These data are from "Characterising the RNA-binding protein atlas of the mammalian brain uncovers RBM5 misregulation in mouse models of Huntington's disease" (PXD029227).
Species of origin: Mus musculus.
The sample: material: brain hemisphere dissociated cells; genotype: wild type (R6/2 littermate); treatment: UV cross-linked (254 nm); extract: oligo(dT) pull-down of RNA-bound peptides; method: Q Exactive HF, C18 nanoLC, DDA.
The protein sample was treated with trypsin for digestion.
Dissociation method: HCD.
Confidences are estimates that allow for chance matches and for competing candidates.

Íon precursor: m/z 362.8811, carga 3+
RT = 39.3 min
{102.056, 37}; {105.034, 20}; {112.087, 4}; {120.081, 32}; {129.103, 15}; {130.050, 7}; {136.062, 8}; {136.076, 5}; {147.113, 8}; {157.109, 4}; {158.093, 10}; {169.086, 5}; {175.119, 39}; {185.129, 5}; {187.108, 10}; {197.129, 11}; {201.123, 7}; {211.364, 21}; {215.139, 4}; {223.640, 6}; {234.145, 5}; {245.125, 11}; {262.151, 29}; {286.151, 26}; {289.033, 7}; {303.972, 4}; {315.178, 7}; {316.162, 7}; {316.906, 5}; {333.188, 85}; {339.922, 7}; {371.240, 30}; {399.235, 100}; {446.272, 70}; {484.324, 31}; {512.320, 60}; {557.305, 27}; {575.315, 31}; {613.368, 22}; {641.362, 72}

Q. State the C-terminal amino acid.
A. Arginine (R)

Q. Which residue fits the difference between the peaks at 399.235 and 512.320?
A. The match is leucine or isoleucine (L/I): gap 113.085, residue mass 113.084.

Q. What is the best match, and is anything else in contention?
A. RELLELASR
Probability correct: 99%
Next best: none found

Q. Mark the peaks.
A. b3 399.24; y3 333.19; b5 641.36; y4 446.27; b4 512.32; y1 175.12; imm(E) 102.06; a4 484.32; y5 575.32; a3 371.24; y2 262.15; y5-H2O 557.31; b2 286.15; a5 613.37; y2-NH3 245.13; y1-NH3 158.09; y3-NH3 316.16; y3-H2O 315.18; y4++ 223.64; int LA 185.13; imm(R-NH3) 112.09; y1-H2O 157.11

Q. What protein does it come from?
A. Vigilin (Hdlbp, Q8VDJ3), residues 495 to 503.